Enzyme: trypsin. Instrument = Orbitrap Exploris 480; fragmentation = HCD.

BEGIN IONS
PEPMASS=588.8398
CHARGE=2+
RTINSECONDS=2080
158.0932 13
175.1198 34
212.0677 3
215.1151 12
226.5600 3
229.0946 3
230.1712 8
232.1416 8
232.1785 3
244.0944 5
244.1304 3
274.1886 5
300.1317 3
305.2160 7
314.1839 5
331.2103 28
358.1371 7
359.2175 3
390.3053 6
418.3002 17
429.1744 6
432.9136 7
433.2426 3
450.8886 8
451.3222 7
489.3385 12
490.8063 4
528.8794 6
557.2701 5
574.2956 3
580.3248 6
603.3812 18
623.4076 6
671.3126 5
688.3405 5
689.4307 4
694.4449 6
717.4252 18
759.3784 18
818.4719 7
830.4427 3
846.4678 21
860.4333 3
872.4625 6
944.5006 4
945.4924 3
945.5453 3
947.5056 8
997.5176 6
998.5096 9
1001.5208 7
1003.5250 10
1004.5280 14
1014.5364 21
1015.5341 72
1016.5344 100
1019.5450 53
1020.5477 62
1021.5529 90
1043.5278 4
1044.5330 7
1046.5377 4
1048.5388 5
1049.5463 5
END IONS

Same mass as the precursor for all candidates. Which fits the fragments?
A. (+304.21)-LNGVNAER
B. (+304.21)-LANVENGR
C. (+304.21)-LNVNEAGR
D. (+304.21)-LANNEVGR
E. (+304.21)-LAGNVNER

Answer: D
Matched b and y ions: 3 for A, 9 for B, 5 for C, 12 for D and 5 for E.

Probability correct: 0.99
Identified fragments: 158.0932 (y1-NH3); 175.1198 (y1); 215.1151 (y2-NH3); 232.1416 (y2); 300.1317 (int(ANN)); 305.2160 (tag ion); 314.1839 (y3-NH3); 331.2103 (y3); 358.1371 (int(NNE)); 390.3053 (a1); 418.3002 (b1); 429.1744 (int(ANNE)); 489.3385 (b2); 557.2701 (y5-NH3); 574.2956 (y5); 580.3248 (parent-NH3 2+); 603.3812 (b3); 671.3126 (y6-NH3); 688.3405 (y6); 689.4307 (a4); 717.4252 (b4); 759.3784 (y7); 818.4719 (a5); 846.4678 (b5); 945.5453 (b6)